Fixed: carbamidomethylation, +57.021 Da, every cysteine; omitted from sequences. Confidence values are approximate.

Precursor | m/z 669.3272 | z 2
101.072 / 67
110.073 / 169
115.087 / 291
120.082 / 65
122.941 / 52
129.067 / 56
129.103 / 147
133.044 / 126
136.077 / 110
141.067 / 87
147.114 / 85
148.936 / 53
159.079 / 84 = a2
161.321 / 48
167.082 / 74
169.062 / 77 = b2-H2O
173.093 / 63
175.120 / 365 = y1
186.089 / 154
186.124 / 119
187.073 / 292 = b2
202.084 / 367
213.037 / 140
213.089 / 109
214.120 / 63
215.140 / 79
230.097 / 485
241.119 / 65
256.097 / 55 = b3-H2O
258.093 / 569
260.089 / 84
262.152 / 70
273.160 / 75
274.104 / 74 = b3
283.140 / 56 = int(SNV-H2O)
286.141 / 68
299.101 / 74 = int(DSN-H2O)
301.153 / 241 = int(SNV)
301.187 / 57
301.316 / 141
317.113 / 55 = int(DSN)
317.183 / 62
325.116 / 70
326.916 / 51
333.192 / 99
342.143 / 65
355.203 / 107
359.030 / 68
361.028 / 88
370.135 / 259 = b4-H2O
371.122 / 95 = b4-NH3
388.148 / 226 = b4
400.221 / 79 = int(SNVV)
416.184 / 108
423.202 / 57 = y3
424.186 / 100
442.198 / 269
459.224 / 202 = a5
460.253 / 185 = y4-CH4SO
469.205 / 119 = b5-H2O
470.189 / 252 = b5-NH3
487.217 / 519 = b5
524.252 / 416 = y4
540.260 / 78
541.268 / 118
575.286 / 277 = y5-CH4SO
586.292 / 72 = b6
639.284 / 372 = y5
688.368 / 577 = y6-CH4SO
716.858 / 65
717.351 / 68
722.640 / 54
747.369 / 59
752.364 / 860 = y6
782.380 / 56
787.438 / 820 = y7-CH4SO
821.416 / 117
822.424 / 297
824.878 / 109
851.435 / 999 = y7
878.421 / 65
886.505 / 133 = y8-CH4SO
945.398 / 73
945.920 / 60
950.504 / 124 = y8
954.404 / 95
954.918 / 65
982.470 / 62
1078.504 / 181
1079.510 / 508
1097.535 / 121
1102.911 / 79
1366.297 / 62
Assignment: ADSNVVLDTTM[Oxidation]R - almost certain, 99%
Modifications: oxidation on M11 | Molecular formula: C53H92N16O22S | Share of listed intensity explained: 51% | Protein: Cartilage oligomeric matrix protein (COMP, P49747) | Residues: 707-718 | Observed mass: 1336.640 Da | Specificity: one end was not made by the enzyme | Residues whose order the peaks leave open: A1-D2, T10-M11

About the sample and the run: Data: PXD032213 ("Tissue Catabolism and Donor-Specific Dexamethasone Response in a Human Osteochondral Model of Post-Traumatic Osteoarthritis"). Source organism: Homo sapiens. Recorded for this sample: material: explant culture medium; clinical group: normal (Collins grade 0-1); treatment: mechanical injury + TNF-alpha/IL-6/sIL-6R; dose: 60% strain impact; 25 ng/mL TNF-alpha + 50 ng/mL IL-6 + 250 ng/mL sIL-6R; time: pooled medium days 3-21; medium: low-glucose phenol red-free DMEM. The digest was prepared with trypsin. Instrument: Q Exactive HF-X; fragmentation: HCD.